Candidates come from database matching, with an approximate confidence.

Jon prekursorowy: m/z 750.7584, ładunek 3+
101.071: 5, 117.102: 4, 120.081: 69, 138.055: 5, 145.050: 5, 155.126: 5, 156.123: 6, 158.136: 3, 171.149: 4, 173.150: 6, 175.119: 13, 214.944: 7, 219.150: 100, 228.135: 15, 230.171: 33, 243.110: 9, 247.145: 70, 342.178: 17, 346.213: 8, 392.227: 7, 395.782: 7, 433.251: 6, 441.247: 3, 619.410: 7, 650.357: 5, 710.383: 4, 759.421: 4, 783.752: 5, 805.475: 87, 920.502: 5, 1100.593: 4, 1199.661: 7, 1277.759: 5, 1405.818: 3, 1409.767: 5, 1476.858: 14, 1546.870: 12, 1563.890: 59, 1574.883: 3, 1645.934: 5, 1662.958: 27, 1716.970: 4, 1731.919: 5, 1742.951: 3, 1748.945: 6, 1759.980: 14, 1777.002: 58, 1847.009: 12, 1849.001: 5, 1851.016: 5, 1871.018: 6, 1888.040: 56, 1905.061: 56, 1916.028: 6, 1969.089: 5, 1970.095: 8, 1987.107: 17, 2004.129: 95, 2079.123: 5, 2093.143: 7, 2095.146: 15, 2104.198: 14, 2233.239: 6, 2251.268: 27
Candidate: FVVQNVSAQK[+229.1629]DGEK[+229.1629]SR
Confidence in the match: 99%
Chemical formula: C92[13C]8H166N26[15N]2O30 | Calculated mass: 2249.2534 Da | Precursor error: -0.0 ppm | Backbone bonds with an ion: 12 of 15 | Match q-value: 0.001 | Protein: Heat shock protein 105 kDa (HSPH1, Q92598) | Protein's organism: Homo sapiens | Stretches of unproven order: F1-V2, G12-E13, K14-S15
Peak annotations:
* 219.150 = a2
* 2004.129 = y14
* 805.475 = y5
* 247.145 = b2
* 120.081 = immonium F
* 1563.890 = y10
* 1777.002 = y12
* 1888.040 = y13-NH3
* 1905.061 = y13
* 230.171 = cleaved tag
* 1662.958 = y11
* 1987.107 = y14-NH3
* 342.178 = internal-VQN
* 228.135 = internal-VQ
* 1759.980 = y12-NH3
* 1476.858 = y9
* 175.119 = y1
* 1546.870 = y10-NH3
* 243.110 = internal-QN
* 346.213 = b3
* 619.410 = y3
* 101.071 = immonium Q
* 1645.934 = y11-NH3
* 1277.759 = y7
* 920.502 = y6
* 441.247 = internal-VVQN
* 1405.818 = y8

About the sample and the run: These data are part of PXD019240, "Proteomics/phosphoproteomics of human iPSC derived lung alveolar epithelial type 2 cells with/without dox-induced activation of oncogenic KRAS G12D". Biological source: Homo sapiens. Proteolytic enzyme: trypsin. Instrument for these spectra: Q Exactive HF-X. Fragment peaks have been charge-reduced to 1+ wherever their charge could be determined.